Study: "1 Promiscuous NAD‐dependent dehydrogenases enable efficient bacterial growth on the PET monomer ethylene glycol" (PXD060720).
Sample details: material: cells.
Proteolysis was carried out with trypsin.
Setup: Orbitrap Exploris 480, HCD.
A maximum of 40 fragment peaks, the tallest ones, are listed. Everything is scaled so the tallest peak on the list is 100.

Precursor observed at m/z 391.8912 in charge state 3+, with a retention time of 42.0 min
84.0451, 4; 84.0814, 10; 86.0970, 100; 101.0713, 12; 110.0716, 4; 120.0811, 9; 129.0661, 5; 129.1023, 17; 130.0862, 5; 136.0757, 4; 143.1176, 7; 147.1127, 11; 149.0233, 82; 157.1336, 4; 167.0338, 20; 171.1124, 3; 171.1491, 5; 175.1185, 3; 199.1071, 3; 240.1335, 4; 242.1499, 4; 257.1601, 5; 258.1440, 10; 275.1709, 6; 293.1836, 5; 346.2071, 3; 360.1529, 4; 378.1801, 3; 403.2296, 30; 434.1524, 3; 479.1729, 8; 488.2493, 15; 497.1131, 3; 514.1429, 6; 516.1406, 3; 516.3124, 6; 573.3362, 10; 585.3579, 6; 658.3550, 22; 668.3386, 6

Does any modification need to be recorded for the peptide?
The answer is no.

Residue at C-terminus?
Residue: lysine (K).

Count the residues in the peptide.
A total of 11 residues.

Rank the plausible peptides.
KPDFLGIGAQK
ID confidence: confident, 99%

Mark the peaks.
[(147.1127, "y1"), (275.1709, "y2"), (346.2071, "y3"), (403.2296, "y4"), (516.3124, "y5"), (573.3362, "y6"), (488.2493, "b4"), (658.3550, "b6"), (129.1023, "y1-H2O"), (130.0862, "y1-NH3"), (257.1601, "y2-H2O"), (258.1440, "y2-NH3"), (129.0661, "internal GA"), (143.1176, "internal LG-CO"), (171.1124, "internal LG"), (242.1499, "internal IGA"), (360.1529, "internal PDF"), (84.0451, "imm. Q-NH3"), (84.0814, "imm. K-NH3"), (86.0970, "imm. L/I"), (101.0713, "imm. Q"), (120.0811, "imm. F")]

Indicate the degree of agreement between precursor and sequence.
The mass error is -3.1 ppm, as the calculated m/z is 391.8924.

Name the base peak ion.
The peak at m/z 86.0970 is the ion imm. L/I, which here means the immonium ion of leucine or isoleucine.